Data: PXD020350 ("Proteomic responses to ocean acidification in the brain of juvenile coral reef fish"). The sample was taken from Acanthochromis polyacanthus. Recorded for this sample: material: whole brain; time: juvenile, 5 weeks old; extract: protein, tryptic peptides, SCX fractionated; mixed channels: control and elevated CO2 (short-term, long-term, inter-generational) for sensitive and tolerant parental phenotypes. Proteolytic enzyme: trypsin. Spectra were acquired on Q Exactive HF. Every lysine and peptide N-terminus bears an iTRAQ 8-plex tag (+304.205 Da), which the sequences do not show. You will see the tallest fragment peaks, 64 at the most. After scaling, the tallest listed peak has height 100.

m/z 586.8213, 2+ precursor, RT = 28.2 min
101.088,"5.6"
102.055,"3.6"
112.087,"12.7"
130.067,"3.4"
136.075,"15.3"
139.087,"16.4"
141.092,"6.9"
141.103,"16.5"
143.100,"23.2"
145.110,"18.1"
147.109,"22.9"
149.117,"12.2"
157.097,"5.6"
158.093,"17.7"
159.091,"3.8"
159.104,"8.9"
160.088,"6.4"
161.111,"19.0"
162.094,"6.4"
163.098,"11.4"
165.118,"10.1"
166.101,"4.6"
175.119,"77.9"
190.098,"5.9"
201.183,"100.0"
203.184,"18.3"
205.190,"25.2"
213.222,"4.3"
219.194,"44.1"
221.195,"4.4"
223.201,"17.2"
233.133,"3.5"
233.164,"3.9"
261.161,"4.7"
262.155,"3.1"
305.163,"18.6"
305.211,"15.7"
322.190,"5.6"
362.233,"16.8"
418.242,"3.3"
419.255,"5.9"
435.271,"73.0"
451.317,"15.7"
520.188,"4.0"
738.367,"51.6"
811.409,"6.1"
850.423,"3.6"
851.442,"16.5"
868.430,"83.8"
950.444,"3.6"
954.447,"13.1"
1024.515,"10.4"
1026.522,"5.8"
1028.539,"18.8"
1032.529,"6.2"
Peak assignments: y1 +R at 175.12, y2 +F at 322.19, y3 +L at 435.27, y7 at 811.41, b1 +G at 362.23, b2 +G at 419.26, b5 +FGD at 738.37, y1-NH3 at 158.09, y2-NH3 at 305.16, y3-NH3 at 418.24, imm. R-NH3 at 112.09, cleaved tag at 305.21
Putative peptide: GGFGDLFR, probability 99%
Modifications: only the fixed ones; Theoretical neutral mass: 1171.6293 Da; Precursor mass error: -1.0 ppm; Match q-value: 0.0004; Observed mass: 1171.628 Da